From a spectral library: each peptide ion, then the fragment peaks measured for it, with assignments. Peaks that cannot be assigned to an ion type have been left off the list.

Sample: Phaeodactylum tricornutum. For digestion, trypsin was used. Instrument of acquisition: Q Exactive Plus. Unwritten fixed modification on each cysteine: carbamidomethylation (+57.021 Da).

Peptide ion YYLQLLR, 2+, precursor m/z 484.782
136.075(100%) (imm Y)
86.097(52%) (imm L/I)
642.426(40%) (y5)
299.138(35%) (a2)
175.118(16%) (y1)
529.344(13%) (y4)
805.490(11%) (y6)
242.149(6%) (int. LQ)
327.132(6%) (b2)
401.286(5%) (y3)
158.092(3%) (y1-NH3)
101.071(3%) (imm Q)
288.203(3%) (y2)
512.322(3%) (y4-NH3)
84.045(3%) (imm Q-NH3)
355.234(2%) (int. LQL)
199.180(2%) (int. LL-CO)
271.176(2%) (y2-NH3)
227.175(2%) (int. LL)
511.333(2%) (y4-H2O)
112.087(2%) (imm R-NH3)
384.259(2%) (y3-NH3)
625.401(1%) (y5-NH3)
Reliability: confident

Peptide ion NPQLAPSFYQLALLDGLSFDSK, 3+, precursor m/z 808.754
855.433(100%) (b8)
201.123(97%) (int. LS)
524.281(78%) (b5)
753.379(73%) (y7)
868.404(67%) (y8)
583.269(60%) (y5)
981.493(53%) (y9)
234.144(52%) (y2)
292.127(50%) (int. YQ)
1094.572(42%) (y10)
1146.549(41%) (b10)
496.240(35%) (y4)
623.282(33%) (int. PSFYQ)
507.250(32%) (b5-NH3)
837.422(31%) (b8-H2O)
207.113(28%) (int. SF-CO)
286.139(25%) (int. LDG)
235.107(25%) (int. SF)
185.128(24%) (int. LA)
1165.605(24%) (y11)
340.162(24%) (b3)
229.117(22%) (int. LD)
171.112(16%) (int. GL)
242.149(16%) (int. QL)
226.118(15%) (int. PQ)
349.170(15%) (y3)
708.368(14%) (b7)
342.203(13%) (int. LLD)
851.367(12%) (y8-NH3)
690.363(12%) (b7-H2O)
169.096(11%) (int. AP)
1018.493(11%) (b9)
736.368(10%) (int. PSFYQL)
263.104(9%) (int. FD)
1278.688(9%) (y12)
696.353(9%) (y6)
339.201(9%) (int. PQL)
478.231(9%) (y4-H2O)
453.245(8%) (b4)
574.295(8%) (y11-H2O^2)
405.212(8%) (int. YQL)
350.133(8%) (int. SFD)
212.102(7%) (b2)
183.112(6%) (int. LS-H2O)
Reliability: confident

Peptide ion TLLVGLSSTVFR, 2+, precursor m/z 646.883
215.138(100%) (b2)
866.468(88%) (y8)
187.143(76%) (a2)
965.537(47%) (y9)
328.221(34%) (b3)
696.364(27%) (y6)
1078.619(22%) (y10)
185.164(20%) (int. LV-CO)
120.080(15%) (imm F)
809.447(12%) (y7)
175.118(10%) (y1)
609.332(9%) (y5)
213.159(7%) (int. LV)
270.180(6%) (int. LVG)
305.159(4%) (y2-NH3)
227.174(3%) (int. LL)
522.303(3%) (y4)
201.122(3%) (int. LS)
322.185(3%) (y2)
143.117(3%) (int. GL-CO)
171.112(3%) (int. GL)
848.457(3%) (y8-H2O)
849.447(3%) (y8-NH3)
310.211(2%) (b3-H2O)
199.180(2%) (int. LL-CO)
947.527(2%) (y9-H2O)
466.301(2%) (b5-H2O)
421.250(2%) (y3)
399.294(2%) (a4)
173.128(2%) (int. LS-CO)
258.143(2%) (int. GLS)
158.091(1%) (y1-NH3)
484.313(1%) (b5)
427.291(1%) (b4)
240.133(1%) (int. GLS-H2O)
Reliability: confident

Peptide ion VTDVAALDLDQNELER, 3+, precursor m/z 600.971
175.118(100%) (y1)
201.122(78%) (b2)
903.411(63%) (y7)
660.326(54%) (y5)
788.384(51%) (y6)
173.127(46%) (a2)
771.358(43%) (y6-NH3)
316.148(41%) (b3)
417.244(38%) (y3)
157.133(36%) (int. AL-CO)
229.117(35%) (int. LD)
187.107(30%) (int. DV-CO)
143.117(30%) (int. VA-CO)
546.283(30%) (y4)
286.138(26%) (int. DVA)
185.128(25%) (int. AL)
1016.497(25%) (y8)
304.161(24%) (y2)
1131.519(24%) (y9)
244.091(23%) (int. DQ)
298.138(23%) (b3-H2O)
557.288(22%) (b6)
183.111(20%) (b2-H2O)
357.175(20%) (int. LDQ)
215.101(19%) (int. DV)
171.112(18%) (int. VA)
300.153(15%) (int. ALD)
643.302(14%) (y5-NH3)
770.375(14%) (y6-H2O)
242.148(13%) (int. VAA)
371.191(12%) (int. AALD)
886.384(12%) (y7-NH3)
215.137(12%) (int. EL-CO)
528.276(12%) (y4-H2O)
143.080(11%) (int. AA)
217.081(11%) (int. TD)
415.217(11%) (b4)
385.691(11%) (y6-H2O^2)
486.257(11%) (b5)
243.133(10%) (int. EL)
1244.599(10%) (y10)
158.091(10%) (y1-NH3)
243.108(5%) (int. QN)
216.098(5%) (int. DQ-CO)
539.274(5%) (b6-H2O)
Reliability: confident

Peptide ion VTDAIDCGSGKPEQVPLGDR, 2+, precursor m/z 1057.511
1010.525(100%) (y9)
557.302(81%) (y5)
387.187(30%) (b4)
175.118(25%) (y1)
1614.744(24%) (y15)
1339.696(20%) (y13)
750.363(19%) (y14^2)
1499.727(15%) (y14)
1195.637(15%) (y11)
900.439(14%) (y17^2 isotope)
656.369(14%) (y6)
808.376(13%) (y15^2 isotope)
316.150(12%) (b3)
1282.663(10%) (y12)
288.117(10%) (int. TDA)
784.429(9%) (y7)
540.275(8%) (y5-NH3)
899.937(8%) (y17^2)
201.122(8%) (b2)
359.192(8%) (a4)
500.271(7%) (b5)
807.880(7%) (y15^2)
1557.708(7%) (b15)
347.167(7%) (y3)
401.201(7%) (int. TDAI)
1048.502(7%) (prec-H2O^2)
472.275(6%) (a5)
298.138(6%) (b3-H2O)
1138.624(6%) (y10)
957.958(6%) (y18^2 isotope)
615.293(5%) (b6)
300.155(5%) (int. DAI)
1007.962(5%) (y19^2)
305.088(3%) (int. CGS)
454.226(3%) (int. PEQV)
957.451(3%) (y18^2)
1727.835(3%) (y16)
420.117(3%) (int. DCGS)
1104.508(3%) (b11)
864.420(2%) (y16^2)
993.499(2%) (y9-NH3)
383.190(2%) (int. PLGD)
276.064(2%) (int. DC)
913.478(2%) (y8)
187.070(2%) (int. DA)
173.128(2%) (a2)
775.323(2%) (b7)
217.080(2%) (int. TD)
482.257(2%) (b5-H2O)
369.175(1%) (b4-H2O)
Reliability: confident

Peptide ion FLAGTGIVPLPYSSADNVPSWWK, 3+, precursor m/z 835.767
703.352(100%) (y5)
233.127(32%) (int. PY-CO)
333.191(29%) (y2)
233.164(28%) (a2)
261.122(21%) (int. PY)
759.435(20%) (b8)
183.148(19%) (int. PL-CO)
261.158(18%) (b2)
1031.490(16%) (y8)
1536.698(16%) (y13)
642.354(16%) (b7-H2O)
969.573(15%) (b10)
348.152(15%) (int. PYS)
1276.583(15%) (y11)
660.367(14%) (b7)
741.425(14%) (b8-H2O)
353.158(9%) (int. PSW-H2O)
529.267(8%) (b6-H2O)
211.143(8%) (int. PL)
519.271(7%) (y3)
1439.654(7%) (y12)
371.170(6%) (int. PSW)
768.852(6%) (y13^2)
270.179(5%) (int. GIV)
185.127(5%) (int. LA)
197.128(5%) (int. VP)
242.149(5%) (int. LAG)
606.309(5%) (y4)
490.263(5%) (b5)
330.141(5%) (int. PYS-H2O)
216.097(4%) (int. GTG)
632.375(4%) (a7)
472.256(4%) (b5-H2O)
Reliability: confident